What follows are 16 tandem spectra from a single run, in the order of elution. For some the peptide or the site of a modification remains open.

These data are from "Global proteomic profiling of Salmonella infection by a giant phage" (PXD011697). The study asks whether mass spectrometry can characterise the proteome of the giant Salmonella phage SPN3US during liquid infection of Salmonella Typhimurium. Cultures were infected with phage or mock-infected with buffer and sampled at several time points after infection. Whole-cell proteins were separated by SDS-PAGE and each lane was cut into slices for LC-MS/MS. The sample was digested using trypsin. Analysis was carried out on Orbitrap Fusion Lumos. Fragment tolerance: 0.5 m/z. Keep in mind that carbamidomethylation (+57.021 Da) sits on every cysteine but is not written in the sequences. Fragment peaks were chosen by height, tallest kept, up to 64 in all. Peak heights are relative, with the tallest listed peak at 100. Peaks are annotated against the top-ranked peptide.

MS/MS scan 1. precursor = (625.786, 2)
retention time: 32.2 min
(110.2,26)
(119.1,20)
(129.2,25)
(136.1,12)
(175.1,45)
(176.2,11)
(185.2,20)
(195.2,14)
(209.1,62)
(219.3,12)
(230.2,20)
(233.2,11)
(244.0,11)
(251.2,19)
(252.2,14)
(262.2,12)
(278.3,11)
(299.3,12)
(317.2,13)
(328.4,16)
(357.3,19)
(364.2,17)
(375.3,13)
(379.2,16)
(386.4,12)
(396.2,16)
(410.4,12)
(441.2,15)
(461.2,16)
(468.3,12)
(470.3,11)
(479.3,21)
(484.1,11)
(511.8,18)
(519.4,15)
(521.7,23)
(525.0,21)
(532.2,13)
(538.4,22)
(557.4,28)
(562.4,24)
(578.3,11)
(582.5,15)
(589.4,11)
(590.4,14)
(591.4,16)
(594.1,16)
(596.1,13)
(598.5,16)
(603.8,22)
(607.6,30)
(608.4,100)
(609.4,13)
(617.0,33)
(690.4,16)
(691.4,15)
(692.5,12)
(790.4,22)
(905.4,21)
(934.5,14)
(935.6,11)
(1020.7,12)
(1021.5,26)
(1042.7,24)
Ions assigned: y1 = 175.1, y3 = 375.3, y4 = 538.4, y6 = 790.4, y7 = 905.4, y8++ = 521.7, y9++ = 557.4, b2 = 209.1, b4 = 461.2, y3-H2O or b6++ = 357.3, p-H2O++ = 617.0, imm. Y = 136.1
Rank 1: HAHDHDYVTR (99%)

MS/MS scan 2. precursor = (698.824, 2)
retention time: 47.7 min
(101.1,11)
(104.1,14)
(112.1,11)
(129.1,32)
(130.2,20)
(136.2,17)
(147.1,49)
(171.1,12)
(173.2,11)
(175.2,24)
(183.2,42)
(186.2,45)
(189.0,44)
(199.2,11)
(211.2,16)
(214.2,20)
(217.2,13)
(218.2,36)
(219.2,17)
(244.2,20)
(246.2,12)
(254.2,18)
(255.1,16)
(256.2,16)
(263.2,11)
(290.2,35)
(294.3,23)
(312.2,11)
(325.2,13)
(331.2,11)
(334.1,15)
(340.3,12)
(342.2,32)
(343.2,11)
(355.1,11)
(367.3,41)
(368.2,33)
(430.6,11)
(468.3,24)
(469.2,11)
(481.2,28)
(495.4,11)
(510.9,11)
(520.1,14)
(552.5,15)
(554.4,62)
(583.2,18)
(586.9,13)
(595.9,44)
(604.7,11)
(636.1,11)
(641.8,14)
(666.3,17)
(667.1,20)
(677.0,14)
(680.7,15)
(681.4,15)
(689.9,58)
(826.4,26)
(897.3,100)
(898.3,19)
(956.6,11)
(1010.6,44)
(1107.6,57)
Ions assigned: y1 = 147.1, y3 = 367.3, y4 = 468.3, y5 = 583.2, y7 = 826.4, y8 = 897.3, y9 = 1010.6, y10 = 1107.6, y10++ = 554.4, b2 = 189.0, b3 = 290.2, y1-H2O = 129.1, b2-H2O = 171.1, p-H2O++ = 689.9, imm. Y = 136.2, y8 isotope = 898.3
Rank 1: MGTPLAENDTGYK (99%)

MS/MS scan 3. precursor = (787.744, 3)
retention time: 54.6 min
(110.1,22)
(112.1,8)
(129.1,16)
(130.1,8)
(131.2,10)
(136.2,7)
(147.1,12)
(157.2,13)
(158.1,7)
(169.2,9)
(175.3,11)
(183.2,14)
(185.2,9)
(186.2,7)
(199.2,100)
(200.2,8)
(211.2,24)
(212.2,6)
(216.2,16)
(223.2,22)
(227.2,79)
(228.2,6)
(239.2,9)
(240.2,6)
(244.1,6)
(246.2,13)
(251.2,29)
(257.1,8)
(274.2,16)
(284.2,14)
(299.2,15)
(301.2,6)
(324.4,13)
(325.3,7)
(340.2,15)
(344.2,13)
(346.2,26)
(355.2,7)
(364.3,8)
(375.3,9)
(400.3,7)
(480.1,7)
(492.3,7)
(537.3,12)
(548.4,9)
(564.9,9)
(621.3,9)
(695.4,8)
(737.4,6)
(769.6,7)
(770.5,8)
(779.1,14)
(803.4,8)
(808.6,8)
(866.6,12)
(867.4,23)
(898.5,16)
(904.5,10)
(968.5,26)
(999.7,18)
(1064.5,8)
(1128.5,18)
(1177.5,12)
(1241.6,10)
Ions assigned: y1 = 175.3, y2 = 246.2, y4 = 480.1, y5 = 537.3, y7 = 737.4, y14++ = 808.6, y18++ = 999.7, b2 = 251.2, b3 = 364.3, b5 = 548.4, b6++ = 324.4, y1-H2O = 157.2, y3-H2O = 299.2, y16-H2O++ = 898.5, b3-H2O = 346.2, a2 = 223.2, imm. H = 110.1, imm. Y = 136.2
Rank 1: HLLPSVVHYQQQGHTVGYAAR (99%)

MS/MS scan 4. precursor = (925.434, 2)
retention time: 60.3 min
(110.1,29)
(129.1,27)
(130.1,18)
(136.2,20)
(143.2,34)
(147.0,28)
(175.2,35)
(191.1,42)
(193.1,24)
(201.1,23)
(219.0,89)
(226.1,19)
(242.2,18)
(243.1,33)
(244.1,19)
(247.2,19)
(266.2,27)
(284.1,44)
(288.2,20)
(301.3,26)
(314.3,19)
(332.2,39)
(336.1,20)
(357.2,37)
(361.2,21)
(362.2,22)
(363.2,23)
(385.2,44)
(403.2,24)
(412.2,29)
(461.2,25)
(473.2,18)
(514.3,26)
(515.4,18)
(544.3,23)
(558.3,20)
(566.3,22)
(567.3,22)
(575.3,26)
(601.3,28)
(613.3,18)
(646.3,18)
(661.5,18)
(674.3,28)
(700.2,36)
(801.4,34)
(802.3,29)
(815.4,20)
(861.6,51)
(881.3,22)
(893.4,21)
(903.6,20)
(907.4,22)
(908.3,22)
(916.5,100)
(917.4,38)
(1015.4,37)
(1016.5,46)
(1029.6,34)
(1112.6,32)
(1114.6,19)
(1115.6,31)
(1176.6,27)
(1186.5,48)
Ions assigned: y1 = 147.0, y2 = 284.1, y3 = 385.2, y4 = 514.3, y5 = 613.3, y6 = 700.2, y7 = 815.4, y9 = 1029.6, y10 = 1176.6, b2 = 219.0, b3 = 332.2, b4 = 461.2, b5 = 575.3, b6 = 674.3, y1-H2O = 129.1, y2-H2O = 266.2, b2-H2O = 201.1, b5-NH3 = 558.3, a2 = 191.1, a6 = 646.3, imm. H = 110.1
Rank 1: SMLENVM[Oxidation]LTDSVETHK (99%)

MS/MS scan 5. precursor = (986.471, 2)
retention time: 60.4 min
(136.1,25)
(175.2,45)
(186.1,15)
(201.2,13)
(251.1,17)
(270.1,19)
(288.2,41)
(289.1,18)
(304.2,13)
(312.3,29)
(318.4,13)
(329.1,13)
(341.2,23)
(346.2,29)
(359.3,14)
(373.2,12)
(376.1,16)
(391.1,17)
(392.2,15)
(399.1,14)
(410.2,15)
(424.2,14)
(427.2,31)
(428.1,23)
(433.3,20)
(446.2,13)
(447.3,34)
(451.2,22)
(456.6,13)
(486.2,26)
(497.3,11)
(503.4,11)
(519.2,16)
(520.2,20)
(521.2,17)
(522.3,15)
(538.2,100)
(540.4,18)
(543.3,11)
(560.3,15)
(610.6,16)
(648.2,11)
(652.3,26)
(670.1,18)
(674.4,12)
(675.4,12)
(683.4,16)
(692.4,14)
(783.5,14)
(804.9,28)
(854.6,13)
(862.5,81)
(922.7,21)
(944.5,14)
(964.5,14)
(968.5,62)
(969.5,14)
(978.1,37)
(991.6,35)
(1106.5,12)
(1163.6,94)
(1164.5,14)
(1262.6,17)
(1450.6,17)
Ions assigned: y1 = 175.2, y2 = 312.3, y4 = 538.2, y5 = 652.3, y7 = 862.5, y8 = 991.6, y9 = 1106.5, y10 = 1163.6, y11 = 1262.6, y13 = 1450.6, y15++ = 804.9, b2 = 251.1, b4 = 451.2, b5 = 522.3, b3-H2O = 346.2, b4-H2O = 433.3, b7-H2O = 692.4, y10 isotope = 1164.5
Rank 1: YSISASTVGDEPLNPEHR (99%)

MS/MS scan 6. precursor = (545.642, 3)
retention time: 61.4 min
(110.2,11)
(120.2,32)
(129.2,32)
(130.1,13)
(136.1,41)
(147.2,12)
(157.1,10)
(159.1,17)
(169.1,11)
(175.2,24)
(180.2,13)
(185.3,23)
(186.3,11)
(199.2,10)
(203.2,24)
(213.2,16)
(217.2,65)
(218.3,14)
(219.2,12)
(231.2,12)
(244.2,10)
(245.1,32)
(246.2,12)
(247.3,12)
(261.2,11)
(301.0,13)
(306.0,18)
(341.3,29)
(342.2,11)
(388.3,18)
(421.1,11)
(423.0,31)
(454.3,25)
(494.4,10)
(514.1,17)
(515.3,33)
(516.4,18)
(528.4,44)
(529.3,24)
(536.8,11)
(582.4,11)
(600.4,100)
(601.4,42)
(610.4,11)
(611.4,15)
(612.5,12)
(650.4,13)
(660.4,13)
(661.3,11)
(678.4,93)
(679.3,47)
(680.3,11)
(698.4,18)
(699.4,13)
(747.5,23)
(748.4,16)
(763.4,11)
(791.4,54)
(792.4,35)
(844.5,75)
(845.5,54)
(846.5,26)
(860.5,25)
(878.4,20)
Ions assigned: y1 = 147.2, y3 = 388.3, y5 = 600.4, y6 = 747.5, y7 = 844.5, y7++ = 423.0, b5 = 515.3, b6 = 678.4, b7 = 791.4, y1-H2O = 129.2, b2-NH3 = 169.1, b6-H2O = 660.4, a3 = 245.1, a6 = 650.4, imm. F = 120.2, imm. Y = 136.1, y5 isotope = 601.4, b6 isotope = 679.3, b7 isotope = 792.4
Rank 1: KGSIEYIPFPDKLK (99%)

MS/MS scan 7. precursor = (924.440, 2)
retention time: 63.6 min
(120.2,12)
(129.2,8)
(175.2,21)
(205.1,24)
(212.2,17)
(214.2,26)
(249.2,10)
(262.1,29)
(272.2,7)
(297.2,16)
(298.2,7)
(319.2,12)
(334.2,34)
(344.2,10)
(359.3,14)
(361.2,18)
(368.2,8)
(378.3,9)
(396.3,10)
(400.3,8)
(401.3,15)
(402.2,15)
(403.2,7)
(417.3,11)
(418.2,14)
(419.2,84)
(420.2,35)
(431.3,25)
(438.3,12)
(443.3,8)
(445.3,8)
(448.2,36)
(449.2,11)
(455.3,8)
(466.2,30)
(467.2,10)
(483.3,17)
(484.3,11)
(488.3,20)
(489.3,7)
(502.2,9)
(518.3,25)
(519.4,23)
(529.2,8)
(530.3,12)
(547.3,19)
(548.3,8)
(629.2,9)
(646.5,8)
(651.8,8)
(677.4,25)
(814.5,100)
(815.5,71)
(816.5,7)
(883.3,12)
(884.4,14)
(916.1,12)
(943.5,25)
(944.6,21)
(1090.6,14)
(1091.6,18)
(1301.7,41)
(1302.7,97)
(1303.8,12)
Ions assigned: y1 = 175.2, y3 = 419.2, y4 = 518.3, y5 = 646.5, y7 = 814.5, y8 = 943.5, y9 = 1090.6, y11 = 1301.7, b2 = 214.2, b3 = 361.2, b4 = 418.2, b5 = 547.3, y3-H2O = 401.3, b3-NH3 = 344.2, b4-H2O = 400.3, b5-H2O = 529.2, b5-NH3 = 530.3, imm. F = 120.2, b5 isotope = 548.3
Rank 1: VNM[Oxidation]GEPNFEPAQVPFR (99%)

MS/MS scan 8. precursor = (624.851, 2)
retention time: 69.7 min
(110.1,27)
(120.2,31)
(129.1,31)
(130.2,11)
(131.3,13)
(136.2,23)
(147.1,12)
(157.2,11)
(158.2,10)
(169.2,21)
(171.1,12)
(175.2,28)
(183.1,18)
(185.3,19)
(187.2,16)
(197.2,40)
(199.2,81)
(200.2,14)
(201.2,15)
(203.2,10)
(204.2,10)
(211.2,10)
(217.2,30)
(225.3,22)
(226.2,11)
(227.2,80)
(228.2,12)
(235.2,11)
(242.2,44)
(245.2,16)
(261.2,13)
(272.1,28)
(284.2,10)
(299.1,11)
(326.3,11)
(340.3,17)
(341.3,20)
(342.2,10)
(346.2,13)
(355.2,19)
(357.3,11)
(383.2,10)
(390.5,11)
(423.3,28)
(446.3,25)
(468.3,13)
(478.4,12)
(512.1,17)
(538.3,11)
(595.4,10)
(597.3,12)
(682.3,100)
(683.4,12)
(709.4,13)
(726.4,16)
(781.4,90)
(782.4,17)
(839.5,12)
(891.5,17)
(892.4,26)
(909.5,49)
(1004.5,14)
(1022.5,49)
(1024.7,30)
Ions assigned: y1 = 175.2, y3 = 423.3, y4 = 538.3, y6 = 682.3, y7 = 781.4, y8 = 909.5, y9 = 1022.5, b2 = 227.2, b3 = 340.3, b4 = 468.3, y1-H2O = 157.2, y8-H2O = 891.5, y8-NH3 = 892.4, y9-H2O = 1004.5, a2 = 199.2, imm. F = 120.2, y6 isotope = 683.4, y7 isotope = 782.4
Rank 1: LLLQVGSDFTR (99%)

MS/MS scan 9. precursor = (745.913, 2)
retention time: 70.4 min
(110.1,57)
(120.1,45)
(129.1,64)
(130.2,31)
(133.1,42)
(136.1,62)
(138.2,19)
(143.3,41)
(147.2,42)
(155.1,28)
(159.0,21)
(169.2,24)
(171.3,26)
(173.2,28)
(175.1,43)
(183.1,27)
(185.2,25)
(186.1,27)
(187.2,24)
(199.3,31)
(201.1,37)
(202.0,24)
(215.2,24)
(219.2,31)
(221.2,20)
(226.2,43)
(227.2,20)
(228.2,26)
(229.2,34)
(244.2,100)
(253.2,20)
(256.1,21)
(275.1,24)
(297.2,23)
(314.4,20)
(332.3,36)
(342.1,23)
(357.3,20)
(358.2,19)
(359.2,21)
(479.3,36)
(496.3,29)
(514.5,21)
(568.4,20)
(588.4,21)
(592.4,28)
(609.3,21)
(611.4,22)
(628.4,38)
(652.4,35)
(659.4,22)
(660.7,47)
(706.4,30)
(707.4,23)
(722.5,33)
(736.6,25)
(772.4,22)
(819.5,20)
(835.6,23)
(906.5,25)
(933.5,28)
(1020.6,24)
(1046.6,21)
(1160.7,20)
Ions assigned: y1 = 147.2, y2 = 244.2, y3 = 359.2, y4 = 496.3, y5 = 609.3, y6 = 722.5, y7 = 835.6, y8 = 906.5, y9 = 1020.6, b2 = 229.2, y1-H2O = 129.1, y2-H2O = 226.2, y4-NH3 = 479.3, y5-NH3 = 592.4, b5-NH3 = 568.4, a2 = 201.1, a3 = 314.4, b3 or y3-NH3 = 342.1, imm. H = 110.1
Rank 1: LDLENAILIHDPK (99%)

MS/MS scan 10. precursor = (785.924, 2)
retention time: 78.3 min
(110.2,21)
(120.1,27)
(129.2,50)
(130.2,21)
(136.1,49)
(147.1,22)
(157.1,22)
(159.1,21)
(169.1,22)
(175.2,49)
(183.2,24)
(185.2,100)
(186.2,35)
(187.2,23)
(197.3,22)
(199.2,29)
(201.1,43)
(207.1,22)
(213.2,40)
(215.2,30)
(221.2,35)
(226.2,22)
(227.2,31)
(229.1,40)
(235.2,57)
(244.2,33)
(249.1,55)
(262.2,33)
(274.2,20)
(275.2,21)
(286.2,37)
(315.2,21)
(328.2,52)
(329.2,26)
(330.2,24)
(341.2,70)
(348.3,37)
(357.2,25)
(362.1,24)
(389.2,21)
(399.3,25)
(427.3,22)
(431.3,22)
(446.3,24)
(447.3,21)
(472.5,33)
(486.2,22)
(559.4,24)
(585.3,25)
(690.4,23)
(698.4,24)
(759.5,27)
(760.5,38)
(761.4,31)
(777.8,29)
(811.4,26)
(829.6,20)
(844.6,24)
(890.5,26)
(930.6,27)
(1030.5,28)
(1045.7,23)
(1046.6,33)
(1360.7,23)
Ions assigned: y1 = 175.2, y2 = 262.2, y4 = 446.3, y5 = 559.4, y7 = 759.5, b2 = 213.2, b3 = 328.2, b4 = 399.3, y1-H2O = 157.1, y3-H2O = 357.2, a2 = 185.2, p-NH3++ = 777.8
Rank 1: LVDAQDAVAELALSR (65%); alternatively LVDAQDAVAELAISR (30%)

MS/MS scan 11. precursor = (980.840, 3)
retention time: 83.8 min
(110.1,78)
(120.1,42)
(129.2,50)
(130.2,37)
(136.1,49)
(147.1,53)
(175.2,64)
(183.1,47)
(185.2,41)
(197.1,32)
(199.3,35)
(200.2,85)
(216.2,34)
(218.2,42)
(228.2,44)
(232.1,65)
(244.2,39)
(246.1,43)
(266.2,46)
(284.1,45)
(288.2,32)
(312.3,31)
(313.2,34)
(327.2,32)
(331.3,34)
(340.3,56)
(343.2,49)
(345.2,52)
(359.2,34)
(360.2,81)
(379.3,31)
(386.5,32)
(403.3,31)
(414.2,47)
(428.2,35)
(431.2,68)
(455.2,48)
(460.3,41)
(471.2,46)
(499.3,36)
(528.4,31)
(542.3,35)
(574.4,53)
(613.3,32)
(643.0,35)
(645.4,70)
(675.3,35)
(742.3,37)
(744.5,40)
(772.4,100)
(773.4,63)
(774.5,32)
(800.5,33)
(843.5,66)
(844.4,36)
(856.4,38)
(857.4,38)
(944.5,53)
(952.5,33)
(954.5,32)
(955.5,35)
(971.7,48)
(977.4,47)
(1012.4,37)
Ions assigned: y1 = 147.1, y2 = 218.2, y3 = 331.3, y4 = 460.3, y5 = 574.4, y6 = 645.4, y7 = 744.5, y9 = 944.5, b3 = 360.2, b4 = 431.2, y1-H2O = 129.2, y3-H2O = 313.2, b2 or y2-H2O = 200.2
Rank 1: AQCAINIESPNDKLNTNLSLVANELAK (99%)

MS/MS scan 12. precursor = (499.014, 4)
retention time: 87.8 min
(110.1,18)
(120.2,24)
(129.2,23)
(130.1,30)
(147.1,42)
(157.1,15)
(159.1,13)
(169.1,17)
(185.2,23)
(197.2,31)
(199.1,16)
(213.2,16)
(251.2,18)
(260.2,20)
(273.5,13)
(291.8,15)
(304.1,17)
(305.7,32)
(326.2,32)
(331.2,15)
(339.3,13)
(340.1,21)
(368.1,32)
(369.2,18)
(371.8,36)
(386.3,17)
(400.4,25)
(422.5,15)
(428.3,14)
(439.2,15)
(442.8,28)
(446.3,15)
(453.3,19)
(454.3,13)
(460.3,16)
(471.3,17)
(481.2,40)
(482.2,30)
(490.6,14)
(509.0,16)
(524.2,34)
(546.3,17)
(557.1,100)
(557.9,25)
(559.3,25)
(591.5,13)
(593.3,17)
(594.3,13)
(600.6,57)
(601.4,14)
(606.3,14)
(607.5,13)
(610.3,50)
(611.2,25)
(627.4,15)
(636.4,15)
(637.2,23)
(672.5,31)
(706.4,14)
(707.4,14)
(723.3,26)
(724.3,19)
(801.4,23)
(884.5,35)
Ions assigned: y1 = 147.1, y2 = 260.2, y4 = 593.3, y5 = 706.4, y6++ = 422.5, y9++ = 557.1, y9+++ = 371.8, y10++ = 600.6, b3 = 368.1, b4 = 481.2, b5 = 610.3, b5++ = 305.7, b6 = 723.3, y1-NH3 = 130.1, a3 = 340.1, a4 = 453.3, imm. H = 110.1, imm. F = 120.2, imm. W = 159.1, b5 isotope = 611.2
Rank 1: [Acetyl]-MGHIELASPTAHIWFLK (99%)

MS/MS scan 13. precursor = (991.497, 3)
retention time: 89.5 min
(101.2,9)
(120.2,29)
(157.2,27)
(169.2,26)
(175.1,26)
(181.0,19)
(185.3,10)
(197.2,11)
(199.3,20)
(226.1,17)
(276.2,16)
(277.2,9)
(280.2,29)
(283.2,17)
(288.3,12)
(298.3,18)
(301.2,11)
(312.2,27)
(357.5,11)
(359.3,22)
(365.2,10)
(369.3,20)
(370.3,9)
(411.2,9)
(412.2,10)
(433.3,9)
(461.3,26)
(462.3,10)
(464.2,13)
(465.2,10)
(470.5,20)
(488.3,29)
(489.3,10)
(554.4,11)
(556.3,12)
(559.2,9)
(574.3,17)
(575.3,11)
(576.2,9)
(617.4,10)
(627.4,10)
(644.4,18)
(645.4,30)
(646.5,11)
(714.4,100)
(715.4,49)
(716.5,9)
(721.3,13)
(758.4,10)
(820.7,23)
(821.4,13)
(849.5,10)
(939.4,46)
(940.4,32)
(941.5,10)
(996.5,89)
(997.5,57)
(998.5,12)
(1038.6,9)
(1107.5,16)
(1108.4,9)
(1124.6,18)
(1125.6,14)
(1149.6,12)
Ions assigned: y1 = 175.1, y2 = 288.3, y3 = 359.3, y4 = 488.3, y5 = 617.4, y6 = 714.4, y8 = 939.4, y9 = 996.5, y10 = 1125.6, b6 = 645.4, b7 = 758.4, b4-H2O = 365.2, a2 or y1-H2O = 157.2, imm. F = 120.2, y4 isotope = 489.3, b6 isotope = 646.5, y8 isotope = 940.4, y9 isotope = 997.5
Rank 1: AIPTVYLFQNGQPVDGFEGPQPEEAIR (99%)

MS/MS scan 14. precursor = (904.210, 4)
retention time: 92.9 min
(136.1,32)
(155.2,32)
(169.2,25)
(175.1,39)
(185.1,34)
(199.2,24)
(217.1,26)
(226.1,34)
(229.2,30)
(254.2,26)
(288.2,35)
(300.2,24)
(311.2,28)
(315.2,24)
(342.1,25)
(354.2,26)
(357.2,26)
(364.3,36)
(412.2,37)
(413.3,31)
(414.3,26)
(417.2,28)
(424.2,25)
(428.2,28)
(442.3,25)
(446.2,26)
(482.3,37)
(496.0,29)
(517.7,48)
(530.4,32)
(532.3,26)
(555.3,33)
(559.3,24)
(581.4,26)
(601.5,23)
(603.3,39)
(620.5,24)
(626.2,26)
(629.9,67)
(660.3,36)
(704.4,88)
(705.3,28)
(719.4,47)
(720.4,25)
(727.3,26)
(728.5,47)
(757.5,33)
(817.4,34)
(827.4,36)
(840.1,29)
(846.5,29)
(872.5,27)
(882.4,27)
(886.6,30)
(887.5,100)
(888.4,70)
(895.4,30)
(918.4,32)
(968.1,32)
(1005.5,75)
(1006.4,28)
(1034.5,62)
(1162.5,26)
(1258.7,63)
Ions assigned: y1 = 175.1, y2 = 288.2, y3 = 417.2, y4 = 532.3, y5 = 603.3, y6 = 704.4, y7 = 817.4, y8 = 918.4, y9 = 1005.5, y11++ = 581.4, y12 = 1258.7, y12++ = 629.9, b2 = 217.1, b5 = 446.2, b6 = 559.3, b7 = 660.3, b4-H2O = 357.2, b5-H2O = 428.2, y6 isotope = 705.3, y9 isotope = 1006.4
Rank 1: TDSAALTNEDTIVVTAAQQNLQAPGVSTITADEIR (90%)

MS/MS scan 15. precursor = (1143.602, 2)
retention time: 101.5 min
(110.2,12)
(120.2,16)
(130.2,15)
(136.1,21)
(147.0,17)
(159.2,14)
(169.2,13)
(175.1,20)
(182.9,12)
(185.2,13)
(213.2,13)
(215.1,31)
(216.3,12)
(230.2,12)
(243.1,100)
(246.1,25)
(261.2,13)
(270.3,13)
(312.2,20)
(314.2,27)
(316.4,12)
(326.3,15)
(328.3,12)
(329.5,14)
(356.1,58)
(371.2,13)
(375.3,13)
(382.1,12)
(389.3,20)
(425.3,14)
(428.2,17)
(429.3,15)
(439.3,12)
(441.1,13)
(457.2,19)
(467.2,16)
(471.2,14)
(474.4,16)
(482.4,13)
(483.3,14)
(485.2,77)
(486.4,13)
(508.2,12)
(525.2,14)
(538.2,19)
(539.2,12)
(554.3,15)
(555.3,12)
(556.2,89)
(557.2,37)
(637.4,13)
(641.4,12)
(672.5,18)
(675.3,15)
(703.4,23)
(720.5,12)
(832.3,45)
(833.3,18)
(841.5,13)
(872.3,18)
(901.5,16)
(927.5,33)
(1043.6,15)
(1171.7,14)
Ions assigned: y1 = 147.0, y2 = 246.1, y3 = 375.3, y4 = 474.4, y6 = 672.5, y8 = 927.5, b7 = 833.3, y4-NH3 = 457.2, imm. F = 120.2
Rank 1: NELEAFEVALENVRPTVEVK (90%)

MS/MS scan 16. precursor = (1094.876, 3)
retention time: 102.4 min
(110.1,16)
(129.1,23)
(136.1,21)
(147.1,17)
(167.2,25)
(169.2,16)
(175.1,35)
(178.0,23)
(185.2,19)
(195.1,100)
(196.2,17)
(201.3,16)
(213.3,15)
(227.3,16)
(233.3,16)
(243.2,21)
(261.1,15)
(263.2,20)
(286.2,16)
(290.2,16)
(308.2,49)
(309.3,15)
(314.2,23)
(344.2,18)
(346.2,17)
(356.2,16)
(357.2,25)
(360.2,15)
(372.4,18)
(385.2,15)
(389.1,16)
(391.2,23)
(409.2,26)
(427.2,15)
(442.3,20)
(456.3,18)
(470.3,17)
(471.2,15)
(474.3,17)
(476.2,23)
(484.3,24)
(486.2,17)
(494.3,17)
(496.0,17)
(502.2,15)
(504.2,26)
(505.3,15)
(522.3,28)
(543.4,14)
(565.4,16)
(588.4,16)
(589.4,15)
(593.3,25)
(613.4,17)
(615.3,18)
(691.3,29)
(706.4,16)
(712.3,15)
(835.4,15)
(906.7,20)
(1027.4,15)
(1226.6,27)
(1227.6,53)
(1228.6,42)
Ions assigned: y1 = 147.1, y3 = 389.1, y4 = 476.2, y6 = 691.3, y6++ = 346.2, b2 = 195.1, b3 = 308.2, b4 = 409.2, b5 = 522.3, b6 = 593.3, b7 = 706.4, y1-H2O = 129.1, b3-H2O = 290.2, b4-H2O = 391.2, a5 = 494.3, imm. H = 110.1, imm. Y = 136.1
Rank 1: GHLTLAIAELESGDDHSVEAVYANVSQSLEK (90%)